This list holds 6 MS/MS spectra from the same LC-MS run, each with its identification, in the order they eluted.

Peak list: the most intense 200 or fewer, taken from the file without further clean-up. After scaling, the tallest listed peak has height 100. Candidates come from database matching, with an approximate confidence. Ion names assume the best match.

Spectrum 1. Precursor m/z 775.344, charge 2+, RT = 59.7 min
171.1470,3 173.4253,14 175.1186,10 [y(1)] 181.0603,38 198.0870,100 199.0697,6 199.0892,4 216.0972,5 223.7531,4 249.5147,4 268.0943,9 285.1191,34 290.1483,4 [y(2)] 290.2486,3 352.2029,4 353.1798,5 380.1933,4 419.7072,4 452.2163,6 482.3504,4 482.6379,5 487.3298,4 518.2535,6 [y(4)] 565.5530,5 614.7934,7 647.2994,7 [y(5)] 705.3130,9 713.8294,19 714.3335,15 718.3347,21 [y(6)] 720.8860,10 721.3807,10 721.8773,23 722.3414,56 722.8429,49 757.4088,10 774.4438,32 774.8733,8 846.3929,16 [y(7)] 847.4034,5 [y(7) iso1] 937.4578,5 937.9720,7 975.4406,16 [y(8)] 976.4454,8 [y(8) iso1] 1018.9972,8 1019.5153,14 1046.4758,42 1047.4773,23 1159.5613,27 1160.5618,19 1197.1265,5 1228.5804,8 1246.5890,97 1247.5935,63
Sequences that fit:
- NMSIEEQAEEVDR, 0.90

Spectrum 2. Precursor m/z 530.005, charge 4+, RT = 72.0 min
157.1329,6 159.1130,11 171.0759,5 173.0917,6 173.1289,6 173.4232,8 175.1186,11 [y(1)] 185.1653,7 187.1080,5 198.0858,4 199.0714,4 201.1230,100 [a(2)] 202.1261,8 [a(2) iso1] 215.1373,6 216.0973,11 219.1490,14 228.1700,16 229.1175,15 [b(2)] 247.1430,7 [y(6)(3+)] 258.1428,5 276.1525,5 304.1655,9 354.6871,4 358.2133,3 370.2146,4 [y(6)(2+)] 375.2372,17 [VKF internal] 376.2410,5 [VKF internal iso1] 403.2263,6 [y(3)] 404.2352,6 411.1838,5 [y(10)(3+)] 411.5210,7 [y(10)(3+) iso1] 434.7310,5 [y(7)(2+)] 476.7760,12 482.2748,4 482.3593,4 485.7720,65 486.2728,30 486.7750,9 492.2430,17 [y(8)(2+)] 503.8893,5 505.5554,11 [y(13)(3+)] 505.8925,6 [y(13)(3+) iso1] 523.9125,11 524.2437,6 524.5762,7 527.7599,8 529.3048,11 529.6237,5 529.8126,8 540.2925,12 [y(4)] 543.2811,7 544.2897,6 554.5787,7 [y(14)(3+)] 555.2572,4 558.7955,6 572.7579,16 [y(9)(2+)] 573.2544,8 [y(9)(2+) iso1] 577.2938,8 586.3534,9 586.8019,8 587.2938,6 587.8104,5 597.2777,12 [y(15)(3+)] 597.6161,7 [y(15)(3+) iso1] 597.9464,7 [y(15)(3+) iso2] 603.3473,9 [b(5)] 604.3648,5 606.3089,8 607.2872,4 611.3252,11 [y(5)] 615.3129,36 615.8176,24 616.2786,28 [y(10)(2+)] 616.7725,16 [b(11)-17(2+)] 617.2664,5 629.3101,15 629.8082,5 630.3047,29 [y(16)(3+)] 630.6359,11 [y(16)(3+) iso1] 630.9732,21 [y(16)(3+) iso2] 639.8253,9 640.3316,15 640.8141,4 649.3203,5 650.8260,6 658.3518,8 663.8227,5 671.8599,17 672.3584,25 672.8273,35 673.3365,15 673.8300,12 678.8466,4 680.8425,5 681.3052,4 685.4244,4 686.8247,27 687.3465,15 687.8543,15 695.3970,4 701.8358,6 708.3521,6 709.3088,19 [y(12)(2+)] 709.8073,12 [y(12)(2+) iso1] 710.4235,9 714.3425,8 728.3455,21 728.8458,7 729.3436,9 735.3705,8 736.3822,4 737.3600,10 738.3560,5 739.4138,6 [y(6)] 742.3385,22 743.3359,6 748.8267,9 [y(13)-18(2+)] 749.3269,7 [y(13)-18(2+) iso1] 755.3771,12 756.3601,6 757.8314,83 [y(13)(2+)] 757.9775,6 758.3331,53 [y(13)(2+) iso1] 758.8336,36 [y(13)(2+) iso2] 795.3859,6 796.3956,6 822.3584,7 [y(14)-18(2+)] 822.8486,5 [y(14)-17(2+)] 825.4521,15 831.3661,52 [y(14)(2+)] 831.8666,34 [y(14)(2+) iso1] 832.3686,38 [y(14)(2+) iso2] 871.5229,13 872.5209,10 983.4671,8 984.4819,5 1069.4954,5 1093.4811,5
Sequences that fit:
- DIVKFPGESC[+58.0055]DEKAHIDR, 0.90

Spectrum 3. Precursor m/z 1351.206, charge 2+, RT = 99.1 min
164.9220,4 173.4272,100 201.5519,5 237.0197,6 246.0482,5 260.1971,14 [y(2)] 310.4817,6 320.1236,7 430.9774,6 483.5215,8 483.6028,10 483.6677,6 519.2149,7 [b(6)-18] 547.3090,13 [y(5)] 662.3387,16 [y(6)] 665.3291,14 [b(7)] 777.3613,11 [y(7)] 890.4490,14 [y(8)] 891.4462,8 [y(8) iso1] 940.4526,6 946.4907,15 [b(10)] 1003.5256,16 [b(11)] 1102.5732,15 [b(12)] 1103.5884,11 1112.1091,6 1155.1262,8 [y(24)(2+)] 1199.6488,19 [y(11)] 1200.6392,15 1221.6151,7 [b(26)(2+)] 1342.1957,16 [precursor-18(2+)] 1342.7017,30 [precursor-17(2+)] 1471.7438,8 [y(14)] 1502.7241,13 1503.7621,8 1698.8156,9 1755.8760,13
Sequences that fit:
- AAYSSGKPALGVGAGNTPVIIDDTADIK, 0.90

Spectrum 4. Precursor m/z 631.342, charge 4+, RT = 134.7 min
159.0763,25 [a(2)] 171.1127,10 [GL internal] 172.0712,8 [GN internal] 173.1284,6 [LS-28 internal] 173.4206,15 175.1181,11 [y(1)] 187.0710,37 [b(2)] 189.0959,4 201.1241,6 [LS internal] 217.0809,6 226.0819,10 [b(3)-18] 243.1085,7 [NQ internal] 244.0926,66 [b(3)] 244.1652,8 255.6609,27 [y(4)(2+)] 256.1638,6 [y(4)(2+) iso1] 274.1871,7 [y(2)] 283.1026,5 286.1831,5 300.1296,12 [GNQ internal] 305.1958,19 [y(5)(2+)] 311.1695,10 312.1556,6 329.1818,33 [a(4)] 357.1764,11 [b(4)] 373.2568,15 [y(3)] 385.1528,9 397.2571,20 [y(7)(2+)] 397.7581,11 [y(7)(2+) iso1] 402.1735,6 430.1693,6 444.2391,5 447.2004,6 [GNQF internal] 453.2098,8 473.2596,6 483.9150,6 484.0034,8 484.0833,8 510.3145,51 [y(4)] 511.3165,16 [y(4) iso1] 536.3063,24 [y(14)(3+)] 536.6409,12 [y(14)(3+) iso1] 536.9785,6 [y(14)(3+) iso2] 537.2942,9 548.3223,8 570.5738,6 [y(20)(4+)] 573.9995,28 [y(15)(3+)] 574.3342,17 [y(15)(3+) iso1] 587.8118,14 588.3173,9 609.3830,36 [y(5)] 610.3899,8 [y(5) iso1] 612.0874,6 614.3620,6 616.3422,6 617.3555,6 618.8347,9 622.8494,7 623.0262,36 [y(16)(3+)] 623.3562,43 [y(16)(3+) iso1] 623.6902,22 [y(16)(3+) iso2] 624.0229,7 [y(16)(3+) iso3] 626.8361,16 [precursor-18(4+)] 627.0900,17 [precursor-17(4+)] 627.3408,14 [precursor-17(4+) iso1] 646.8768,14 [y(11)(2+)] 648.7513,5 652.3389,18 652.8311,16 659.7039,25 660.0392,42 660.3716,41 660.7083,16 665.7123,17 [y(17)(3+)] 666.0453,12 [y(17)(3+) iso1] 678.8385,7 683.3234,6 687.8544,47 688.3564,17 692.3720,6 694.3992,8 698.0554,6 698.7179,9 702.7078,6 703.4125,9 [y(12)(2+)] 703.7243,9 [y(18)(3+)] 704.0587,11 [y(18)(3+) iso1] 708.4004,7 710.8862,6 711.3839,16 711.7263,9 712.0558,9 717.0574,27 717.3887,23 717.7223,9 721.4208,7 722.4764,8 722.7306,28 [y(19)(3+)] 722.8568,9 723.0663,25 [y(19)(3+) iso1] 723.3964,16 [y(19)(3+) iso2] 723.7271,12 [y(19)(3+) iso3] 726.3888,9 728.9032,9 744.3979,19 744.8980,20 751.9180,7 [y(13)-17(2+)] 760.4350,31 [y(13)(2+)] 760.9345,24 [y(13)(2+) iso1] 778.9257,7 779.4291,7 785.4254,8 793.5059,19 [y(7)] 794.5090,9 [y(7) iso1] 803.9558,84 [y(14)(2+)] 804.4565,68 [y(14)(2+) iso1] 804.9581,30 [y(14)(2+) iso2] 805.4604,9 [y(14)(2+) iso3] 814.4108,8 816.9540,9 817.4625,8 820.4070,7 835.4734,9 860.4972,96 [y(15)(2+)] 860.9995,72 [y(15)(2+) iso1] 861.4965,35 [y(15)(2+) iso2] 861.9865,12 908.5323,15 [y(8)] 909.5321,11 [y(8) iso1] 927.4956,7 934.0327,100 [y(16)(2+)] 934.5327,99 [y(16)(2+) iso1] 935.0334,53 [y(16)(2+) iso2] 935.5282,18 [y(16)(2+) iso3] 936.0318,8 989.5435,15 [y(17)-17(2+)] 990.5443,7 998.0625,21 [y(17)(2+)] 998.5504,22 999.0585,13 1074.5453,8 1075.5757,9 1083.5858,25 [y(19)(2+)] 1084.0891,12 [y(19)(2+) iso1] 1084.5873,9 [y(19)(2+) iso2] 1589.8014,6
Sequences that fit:
- GEGLGNQFLSNIREVDAIVHVVR, 0.99

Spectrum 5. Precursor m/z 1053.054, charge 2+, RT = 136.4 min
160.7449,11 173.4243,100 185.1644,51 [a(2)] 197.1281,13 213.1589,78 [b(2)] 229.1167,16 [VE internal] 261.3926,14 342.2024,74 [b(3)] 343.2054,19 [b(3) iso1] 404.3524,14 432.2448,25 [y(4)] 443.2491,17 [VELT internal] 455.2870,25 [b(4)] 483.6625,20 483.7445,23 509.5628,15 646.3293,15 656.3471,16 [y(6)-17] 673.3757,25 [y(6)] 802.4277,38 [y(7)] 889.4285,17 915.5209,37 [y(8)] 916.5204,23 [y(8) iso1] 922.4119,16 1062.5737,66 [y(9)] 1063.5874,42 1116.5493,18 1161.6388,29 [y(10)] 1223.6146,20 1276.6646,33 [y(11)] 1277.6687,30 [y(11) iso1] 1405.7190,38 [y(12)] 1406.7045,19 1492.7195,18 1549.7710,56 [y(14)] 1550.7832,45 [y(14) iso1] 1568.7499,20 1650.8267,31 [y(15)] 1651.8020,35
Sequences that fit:
- IVELTGSEDVFLEQIDAVK, 0.99

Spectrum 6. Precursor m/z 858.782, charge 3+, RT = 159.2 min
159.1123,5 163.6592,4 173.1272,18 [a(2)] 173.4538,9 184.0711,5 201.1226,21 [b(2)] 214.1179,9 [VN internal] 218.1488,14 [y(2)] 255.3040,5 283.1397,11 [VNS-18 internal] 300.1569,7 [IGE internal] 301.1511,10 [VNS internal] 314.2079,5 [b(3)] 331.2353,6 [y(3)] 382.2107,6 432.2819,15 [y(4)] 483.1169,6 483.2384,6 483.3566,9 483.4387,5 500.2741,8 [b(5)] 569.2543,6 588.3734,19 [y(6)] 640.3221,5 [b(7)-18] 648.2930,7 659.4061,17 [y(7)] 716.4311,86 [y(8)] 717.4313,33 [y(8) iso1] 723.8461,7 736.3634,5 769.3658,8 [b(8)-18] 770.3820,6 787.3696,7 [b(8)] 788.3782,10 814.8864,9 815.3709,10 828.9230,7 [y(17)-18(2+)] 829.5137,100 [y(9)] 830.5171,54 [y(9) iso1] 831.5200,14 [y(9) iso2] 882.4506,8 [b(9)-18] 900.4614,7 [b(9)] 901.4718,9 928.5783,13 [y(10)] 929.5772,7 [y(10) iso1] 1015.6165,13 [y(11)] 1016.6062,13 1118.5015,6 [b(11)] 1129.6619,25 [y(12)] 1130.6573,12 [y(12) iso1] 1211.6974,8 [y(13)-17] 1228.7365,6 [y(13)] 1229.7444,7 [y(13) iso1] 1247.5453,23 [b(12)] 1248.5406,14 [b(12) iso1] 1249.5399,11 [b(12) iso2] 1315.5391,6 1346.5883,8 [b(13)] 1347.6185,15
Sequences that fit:
- SIIGEGTEIC[+58.0055]GEVVNSVIGAGVTIAK, 0.90

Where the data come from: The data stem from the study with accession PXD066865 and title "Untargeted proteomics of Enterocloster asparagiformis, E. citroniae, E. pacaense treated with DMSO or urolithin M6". Experimental condition: material: cell lysate; treatment: vehicle (DMSO); time: 4 h. enzyme=trypsin. MS used: Orbitrap Fusion.